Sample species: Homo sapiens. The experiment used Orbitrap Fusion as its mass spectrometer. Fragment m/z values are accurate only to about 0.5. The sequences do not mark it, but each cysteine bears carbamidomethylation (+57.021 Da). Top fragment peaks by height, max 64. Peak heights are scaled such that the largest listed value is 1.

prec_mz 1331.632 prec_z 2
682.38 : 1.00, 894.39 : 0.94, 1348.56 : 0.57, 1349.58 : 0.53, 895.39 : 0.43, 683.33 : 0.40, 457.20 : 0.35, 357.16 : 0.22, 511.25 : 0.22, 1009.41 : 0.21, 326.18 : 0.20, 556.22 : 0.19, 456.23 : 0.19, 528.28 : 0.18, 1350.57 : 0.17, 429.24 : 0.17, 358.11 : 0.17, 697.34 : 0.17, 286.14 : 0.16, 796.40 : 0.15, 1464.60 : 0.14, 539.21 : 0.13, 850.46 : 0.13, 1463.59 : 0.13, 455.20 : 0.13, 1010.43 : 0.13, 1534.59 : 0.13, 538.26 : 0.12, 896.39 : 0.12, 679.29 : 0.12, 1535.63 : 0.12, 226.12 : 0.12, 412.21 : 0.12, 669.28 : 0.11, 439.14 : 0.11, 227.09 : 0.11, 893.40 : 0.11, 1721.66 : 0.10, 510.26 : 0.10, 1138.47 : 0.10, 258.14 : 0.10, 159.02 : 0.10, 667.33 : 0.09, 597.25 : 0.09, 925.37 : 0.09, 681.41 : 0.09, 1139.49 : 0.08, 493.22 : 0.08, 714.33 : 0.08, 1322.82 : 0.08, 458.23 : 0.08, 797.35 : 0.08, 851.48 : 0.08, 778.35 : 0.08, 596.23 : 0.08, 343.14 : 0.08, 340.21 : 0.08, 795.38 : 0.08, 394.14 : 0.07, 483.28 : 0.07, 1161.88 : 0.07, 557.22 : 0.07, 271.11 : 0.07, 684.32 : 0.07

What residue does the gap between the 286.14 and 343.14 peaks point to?
The gap equals 57.00 and corresponds to glycine (G), which has a residue mass of 57.02.

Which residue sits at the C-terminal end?
Lysine, i.e. K.

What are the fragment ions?
- 226.12: y2+ +AK[+8.0142]
- 357.16: y3+ +M
- 456.23: y4+ +V
- 682.38: y6+ +PE
- 797.35: y7+ +D
- 894.39: y8+ +P
- 1009.41: y9+ +D
- 1138.47: y10+ +E
- 1348.56: y12+ +PI
- 1463.59: y13+ +D
- 1534.59: y14+ +A
- 286.14: b2+ +VW
- 343.14: b3+ +G
- 457.20: b4+ +N
- 556.22: b5+ +V
- 714.33: b7+ +GT
- 340.21: y3-NH3+
- 439.14: b4-H2O+
- 538.26: b5-H2O+
- 539.21: b5-NH3+
- 596.23: b6-NH3+
- 697.34: b7-NH3+
- 795.38: b8-H2O+
- 796.40: b8-NH3+
- 925.37: b9-NH3+
- 258.14: a2+
- 429.24: a4+
- 528.28: a5+
- 1322.82: precursor-H2O++
- 159.02: immonium W
- 458.23: b4+ isotope
- 557.22: b5+ isotope
- 683.33: y6+ isotope
- 895.39: y8+ isotope
- 1010.43: y9+ isotope
- 1139.49: y10+ isotope
- 1349.58: y12+ isotope
- 1464.60: y13+ isotope
- 1535.63: y14+ isotope

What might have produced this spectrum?
1. VWGNVGTVEWADPIEDPDPEVMAK[+8.0142] | secure, 99%

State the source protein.
Heterogeneous nuclear ribonucleoprotein Q (SYNCRIP, O60506), residues 313 to 336.

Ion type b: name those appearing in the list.
b2, b3, b4, b5 and b7.

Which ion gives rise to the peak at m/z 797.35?
It is y7+ at m/z 797.35: the last 7 residues (DPEVMAK), charge 1+.

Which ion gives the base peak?
The peak at m/z 682.38 is the ion y6+, which here means the last 6 residues (PEVMAK), charge 1+.